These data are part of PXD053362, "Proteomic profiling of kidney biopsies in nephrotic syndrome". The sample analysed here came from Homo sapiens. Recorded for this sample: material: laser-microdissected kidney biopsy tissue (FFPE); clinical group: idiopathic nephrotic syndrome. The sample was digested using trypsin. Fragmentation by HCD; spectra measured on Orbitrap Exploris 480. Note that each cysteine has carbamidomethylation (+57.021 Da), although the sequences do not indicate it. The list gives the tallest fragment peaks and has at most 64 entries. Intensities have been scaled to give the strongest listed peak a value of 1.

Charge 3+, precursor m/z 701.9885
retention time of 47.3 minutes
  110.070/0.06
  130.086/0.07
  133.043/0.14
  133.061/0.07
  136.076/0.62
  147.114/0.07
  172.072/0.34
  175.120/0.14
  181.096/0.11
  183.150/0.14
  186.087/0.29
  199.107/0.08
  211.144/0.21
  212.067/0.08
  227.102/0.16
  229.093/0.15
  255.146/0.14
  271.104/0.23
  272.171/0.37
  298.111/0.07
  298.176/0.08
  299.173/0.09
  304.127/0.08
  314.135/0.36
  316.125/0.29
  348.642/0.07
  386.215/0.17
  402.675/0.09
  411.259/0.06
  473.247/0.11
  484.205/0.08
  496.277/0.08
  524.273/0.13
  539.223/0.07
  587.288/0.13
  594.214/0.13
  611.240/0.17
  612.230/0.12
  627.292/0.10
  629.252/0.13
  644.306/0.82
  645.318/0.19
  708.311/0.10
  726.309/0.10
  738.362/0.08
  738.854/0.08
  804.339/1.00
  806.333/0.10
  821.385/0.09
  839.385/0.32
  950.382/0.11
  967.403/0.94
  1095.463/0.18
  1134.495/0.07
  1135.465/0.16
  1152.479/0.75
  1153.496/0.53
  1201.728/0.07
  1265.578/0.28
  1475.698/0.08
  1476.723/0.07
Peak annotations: 175.12 is y1 +R | 272.17 is y2 +P | 386.22 is y3 +N | 473.25 is y4 +S | 587.29 is y5 +N | 644.31 is y6 +G | 804.34 is y7 +C | 402.68 is y7 2+ | 967.40 is y8 +Y | 484.21 is y8 2+ | 1095.46 is y9 +Q | 1152.48 is y10 +G | 1265.58 is y11 +I | 1475.70 is y13 +PI | 738.36 is y13 2+ | 172.07 is b2 +NG | 229.09 is b3 +G | 316.13 is b4 +S | 629.25 is b7 +PES | 726.31 is b8 +P | 839.39 is b9 +I | 255.15 is y2-NH3 | 627.29 is y6-NH3 | 950.38 is y8-NH3 | 539.22 is y9-H2O 2+ | 1134.50 is y10-H2O | 1135.47 is y10-NH3 | 212.07 is b3-NH3 | 298.11 is b4-H2O | 611.24 is b7-H2O | 612.23 is b7-NH3 | 821.39 is b9-H2O | 183.15 is PI-CO internal | 186.09 is GQ internal | 199.11 is PE-CO internal | 211.14 is PI internal | 227.10 is PE internal | 298.18 is SPI internal | 299.17 is IGQ internal | 314.14 is SPE internal | 411.26 is SPII internal | 524.27 is PESPI internal | 133.04 is immonium C(cam) | 136.08 is immonium Y
Peptide candidates:
1) NGGSPESPIIGQYCGNSNPR (99%)
Monoisotopic mass: 2102.9440 Da
Precursor error: -0.1 ppm
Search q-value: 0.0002
From protein: Cubilin (CUBN, O60494)
Location: 2751-2770
Protein's organism: Homo sapiens
Stretches of unproven order: N1-G2, P5-S7